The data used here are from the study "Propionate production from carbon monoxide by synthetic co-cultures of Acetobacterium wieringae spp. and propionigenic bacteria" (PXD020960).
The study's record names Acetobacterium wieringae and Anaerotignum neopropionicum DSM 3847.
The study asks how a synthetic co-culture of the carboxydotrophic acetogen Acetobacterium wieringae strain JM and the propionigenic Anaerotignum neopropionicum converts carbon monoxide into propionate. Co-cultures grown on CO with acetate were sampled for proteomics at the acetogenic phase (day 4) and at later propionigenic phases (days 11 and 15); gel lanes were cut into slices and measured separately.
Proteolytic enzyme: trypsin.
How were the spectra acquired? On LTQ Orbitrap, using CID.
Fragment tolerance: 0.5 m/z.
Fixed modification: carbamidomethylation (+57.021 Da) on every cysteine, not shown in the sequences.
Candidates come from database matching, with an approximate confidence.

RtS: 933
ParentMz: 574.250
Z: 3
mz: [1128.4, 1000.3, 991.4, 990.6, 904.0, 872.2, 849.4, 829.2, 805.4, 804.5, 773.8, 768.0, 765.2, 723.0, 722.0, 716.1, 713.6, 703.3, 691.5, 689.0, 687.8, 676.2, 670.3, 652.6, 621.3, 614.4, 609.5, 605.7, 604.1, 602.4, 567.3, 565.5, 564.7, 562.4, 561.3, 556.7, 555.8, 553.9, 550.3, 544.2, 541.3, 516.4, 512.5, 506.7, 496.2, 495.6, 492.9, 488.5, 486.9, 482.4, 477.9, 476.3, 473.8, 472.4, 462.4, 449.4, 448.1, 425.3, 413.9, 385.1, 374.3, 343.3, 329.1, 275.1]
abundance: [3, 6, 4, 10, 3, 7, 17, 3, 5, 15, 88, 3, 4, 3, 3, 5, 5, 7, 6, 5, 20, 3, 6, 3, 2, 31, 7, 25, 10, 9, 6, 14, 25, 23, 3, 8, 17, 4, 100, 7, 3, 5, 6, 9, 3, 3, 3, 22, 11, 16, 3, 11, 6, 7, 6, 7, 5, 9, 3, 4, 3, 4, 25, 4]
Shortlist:
#1 EGCFQSDAHGGIESAR | 99%
Bonds covered: 9 of 15
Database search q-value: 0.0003
Observed mass: 1719.728 Da
Order not shown by the fragments: E1-G2, H9-I12, E13-A15
Peak annotations: y4 (462.4), y8^2 (413.9), y9^2 +A (449.4), y10^2 +D (506.7), y11^2 +S (550.3), y12^2 +Q (614.4), y13^2 +F (687.8), y14^2 +C (768.0), b8^2 (448.1), b15^2 (773.8), b3-18 (329.1), b4-18 (476.3), b5-18 (604.1), b11-18 (1128.4), b11-18^2 (564.7)